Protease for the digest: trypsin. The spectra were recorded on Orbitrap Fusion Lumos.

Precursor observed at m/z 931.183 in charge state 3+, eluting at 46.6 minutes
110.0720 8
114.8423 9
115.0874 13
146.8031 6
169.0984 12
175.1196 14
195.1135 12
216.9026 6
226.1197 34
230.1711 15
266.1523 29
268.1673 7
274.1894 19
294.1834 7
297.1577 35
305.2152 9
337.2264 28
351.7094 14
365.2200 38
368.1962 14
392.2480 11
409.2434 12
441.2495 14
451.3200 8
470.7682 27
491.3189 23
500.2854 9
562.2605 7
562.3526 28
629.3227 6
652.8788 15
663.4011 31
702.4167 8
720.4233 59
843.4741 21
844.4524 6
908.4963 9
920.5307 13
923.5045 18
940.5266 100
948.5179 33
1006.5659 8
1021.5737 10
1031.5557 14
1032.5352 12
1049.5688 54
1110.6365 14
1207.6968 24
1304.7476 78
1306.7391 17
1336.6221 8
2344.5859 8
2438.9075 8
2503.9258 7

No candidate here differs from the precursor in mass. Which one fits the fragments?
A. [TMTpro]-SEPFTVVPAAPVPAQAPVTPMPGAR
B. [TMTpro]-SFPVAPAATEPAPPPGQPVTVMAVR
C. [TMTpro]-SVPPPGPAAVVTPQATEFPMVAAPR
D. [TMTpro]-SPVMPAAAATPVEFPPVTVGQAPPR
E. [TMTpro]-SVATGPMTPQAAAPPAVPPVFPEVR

E, that is, [TMTpro]-SVATGPMTPQAAAPPAVPPVFPEVR.

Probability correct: 0.99
Annotated peaks:
int. AP: 169.0984
y1+: 175.1196
int. PP: 195.1135
int. PQ: 226.1197
int. APP: 266.1523
int. PAV: 268.1673
y2+: 274.1894
int. VPP: 294.1834
int. PQA: 297.1577
whole tag: 305.2152
int. PPAV: 365.2200
int. PQAA: 368.1962
b1+: 392.2480
int. PPVF: 441.2495
y8++: 470.7682
b2+: 491.3189
y4+: 500.2854
b3+: 562.3526
y12++: 652.8788
b4+: 663.4011
b5-H2O+: 702.4167
b5+: 720.4233
y7+: 843.4741
y8-NH3+: 923.5045
y8+: 940.5266
b7+: 948.5179
y9-H2O+: 1021.5737
b8-H2O+: 1031.5557
b8+: 1049.5688
y10+: 1110.6365
y11+: 1207.6968
y12+: 1304.7476